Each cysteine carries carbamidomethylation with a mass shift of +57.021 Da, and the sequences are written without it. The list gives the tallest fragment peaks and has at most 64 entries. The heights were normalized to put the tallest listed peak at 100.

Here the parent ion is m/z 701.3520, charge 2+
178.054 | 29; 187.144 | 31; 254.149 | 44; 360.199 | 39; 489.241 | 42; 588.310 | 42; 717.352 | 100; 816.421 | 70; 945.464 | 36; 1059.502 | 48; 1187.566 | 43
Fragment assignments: 187.144: a2 | 254.149: b3-H2O | 360.199: y3 | 489.241: y4 | 588.310: y5 | 717.352: y6 | 816.421: y7 | 945.464: y8 | 1059.502: y9 | 1187.566: y11
Putative IDs:
  LTGANEVEVEGQR (prob. 0.99)
Modifications: none; Formula: C57H96N18O23; Calculated monoisotopic mass: 1400.6896 Da; Precursor error: -0.1 ppm; Bonds covered: 8 of 12; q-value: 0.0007

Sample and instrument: Sample details: material: biological traces on historical clothing; extract: SDS-PAGE single band, trypsin digest. The protease here was trypsin. What were the spectra measured on? Orbitrap Astral.